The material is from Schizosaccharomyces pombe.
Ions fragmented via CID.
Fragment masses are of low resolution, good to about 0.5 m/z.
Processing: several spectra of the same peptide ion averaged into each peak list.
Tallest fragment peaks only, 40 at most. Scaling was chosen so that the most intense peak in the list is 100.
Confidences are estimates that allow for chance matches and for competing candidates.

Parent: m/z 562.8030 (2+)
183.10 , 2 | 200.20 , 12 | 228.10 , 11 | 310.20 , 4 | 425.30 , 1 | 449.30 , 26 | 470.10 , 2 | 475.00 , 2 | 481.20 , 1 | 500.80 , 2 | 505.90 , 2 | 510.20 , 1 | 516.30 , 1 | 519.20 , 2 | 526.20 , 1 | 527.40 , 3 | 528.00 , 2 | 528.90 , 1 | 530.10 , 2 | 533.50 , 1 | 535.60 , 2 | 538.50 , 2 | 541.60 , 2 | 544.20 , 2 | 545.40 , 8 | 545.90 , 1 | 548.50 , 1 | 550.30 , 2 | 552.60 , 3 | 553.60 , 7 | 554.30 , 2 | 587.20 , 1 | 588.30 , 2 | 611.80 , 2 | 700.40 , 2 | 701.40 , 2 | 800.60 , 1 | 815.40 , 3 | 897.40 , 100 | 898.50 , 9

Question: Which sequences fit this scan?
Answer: NLPVYLDYK
Est. probability: 0.99

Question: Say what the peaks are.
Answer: y7 = 897.40, y7²⁺ = 449.30, a2 = 200.20, b2 = 228.10, y7 M+1 = 898.50, y2 = 310.20, b7 = 815.40, y5 = 701.40, b6 = 700.40

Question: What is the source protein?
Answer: Large ribosomal subunit protein mL49 (img2, Q10139), residues 34 to 42.

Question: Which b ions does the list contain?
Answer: b2, b6 and b7.

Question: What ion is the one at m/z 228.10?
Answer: You are looking at b2 at m/z 228.10, which corresponds to the first 2 residues (NL), charge 1+.